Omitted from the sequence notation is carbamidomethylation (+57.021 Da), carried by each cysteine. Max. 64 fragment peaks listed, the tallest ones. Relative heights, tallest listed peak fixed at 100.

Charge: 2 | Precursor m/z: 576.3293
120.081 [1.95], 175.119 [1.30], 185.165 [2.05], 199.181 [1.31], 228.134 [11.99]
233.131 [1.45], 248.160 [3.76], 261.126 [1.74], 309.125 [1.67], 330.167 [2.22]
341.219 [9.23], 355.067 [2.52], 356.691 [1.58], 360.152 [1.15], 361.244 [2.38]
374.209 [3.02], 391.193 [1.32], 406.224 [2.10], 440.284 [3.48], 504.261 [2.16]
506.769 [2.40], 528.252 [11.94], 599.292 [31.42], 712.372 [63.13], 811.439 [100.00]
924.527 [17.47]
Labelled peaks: 175.119 y1 +R, 391.193 y3 +SE, 528.252 y4 +H, 599.292 y5 +A, 712.372 y6 +L, 356.691 y6 2+, 811.439 y7 +V, 406.224 y7 2+, 924.527 y8 +I, 228.134 b2 +[Carbamyl]-AL, 341.219 b3 +I, 440.284 b4 +V
Assignment: [Carbamyl]-ALIVLAHSER
Estimated probability: 85%
PTMs: carbamylation on the N-terminus
Formula: C50H86N16O15
Precursor mass error: -1.6 ppm
Bond coverage: 7 of 9
From protein: NAD(P)H dehydrogenase [quinone] 1 (NQO1, P15559)
Protein positions: 6-15

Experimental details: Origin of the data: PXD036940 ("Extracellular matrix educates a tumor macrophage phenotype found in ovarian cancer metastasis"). Species of origin: Homo sapiens. The proteins underwent trypsin digestion. The measurements were made on Q Exactive.